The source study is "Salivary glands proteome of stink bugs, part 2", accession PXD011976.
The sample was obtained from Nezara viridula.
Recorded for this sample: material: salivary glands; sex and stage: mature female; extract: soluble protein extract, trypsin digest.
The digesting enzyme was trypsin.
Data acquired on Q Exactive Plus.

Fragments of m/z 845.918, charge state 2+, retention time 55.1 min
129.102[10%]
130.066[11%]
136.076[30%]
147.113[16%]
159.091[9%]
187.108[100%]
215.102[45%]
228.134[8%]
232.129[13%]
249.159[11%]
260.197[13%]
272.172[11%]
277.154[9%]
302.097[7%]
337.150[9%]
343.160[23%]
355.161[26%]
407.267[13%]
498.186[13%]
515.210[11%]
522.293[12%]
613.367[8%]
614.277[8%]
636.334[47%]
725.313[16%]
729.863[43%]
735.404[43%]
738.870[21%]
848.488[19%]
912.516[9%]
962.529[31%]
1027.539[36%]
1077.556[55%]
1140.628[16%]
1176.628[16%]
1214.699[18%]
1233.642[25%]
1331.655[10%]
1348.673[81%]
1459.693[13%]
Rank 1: DVQDGVDNLVNDFLK [99%]
PTMs: none | Bond coverage: 13 of 14 | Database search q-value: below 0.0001 | Taxon: Nezara viridula | Stretches of unproven order: D1-V2
Fragment ions: y1 +K 147.113, y2 +L 260.197, y3 +F 407.267, y4 +D 522.293, y5 +N 636.334, y6 +V 735.404, y7 +L 848.488, y8 +N 962.529, y9 +D 1077.556, y10 +V 1176.628, y11 +G 1233.642, y12 +D 1348.673, y13 2+ +Q 738.870, b2 +DV 215.102, b3 +Q 343.160, b5 +DG 515.210, b6 +V 614.277, y1-H2O 129.102, y12-NH3 1331.655, y13-NH3 1459.693, y13-H2O 2+ 729.863, b5-NH3 498.186, a2 187.108, internal VQ 228.134